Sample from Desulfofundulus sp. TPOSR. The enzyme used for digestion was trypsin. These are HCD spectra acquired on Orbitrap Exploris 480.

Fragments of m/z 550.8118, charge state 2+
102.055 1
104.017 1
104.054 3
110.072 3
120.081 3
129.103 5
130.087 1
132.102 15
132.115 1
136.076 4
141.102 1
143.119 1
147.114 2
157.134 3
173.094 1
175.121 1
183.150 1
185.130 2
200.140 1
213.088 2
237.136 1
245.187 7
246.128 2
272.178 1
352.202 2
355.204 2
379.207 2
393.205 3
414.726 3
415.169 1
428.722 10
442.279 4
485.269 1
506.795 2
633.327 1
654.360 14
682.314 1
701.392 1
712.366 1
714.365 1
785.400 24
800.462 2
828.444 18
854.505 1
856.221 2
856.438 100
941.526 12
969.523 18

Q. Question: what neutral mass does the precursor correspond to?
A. By the relation M = (m/z − 1.00728) × 2, M is 1099.609 Da.

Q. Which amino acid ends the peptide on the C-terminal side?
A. The residue is leucine or isoleucine (L/I).

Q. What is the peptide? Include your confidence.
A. ATLRPDMAIL 99%

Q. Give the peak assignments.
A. 856.44 (b8), 785.40 (b7), 969.52 (b9), 828.44 (a8), 132.10 (y1), 654.36 (b6), 941.53 (a9), 428.72 (b8++), 245.19 (y2), 442.28 (b4), 393.21 (b7++), 157.13 (int AI-CO), 104.05 (immonium M), 185.13 (int AI), 213.09 (int PD), 173.09 (b2), 415.17 (int PDMA), 485.27 (b9++)

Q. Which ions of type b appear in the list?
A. b2, b4, b6, b7, b8 and b9.

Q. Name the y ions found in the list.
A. y1 and y2.

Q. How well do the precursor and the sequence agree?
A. The calculated m/z equals 550.8103; accordingly, the error equals +2.8 ppm.

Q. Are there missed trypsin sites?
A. Zero missed sites.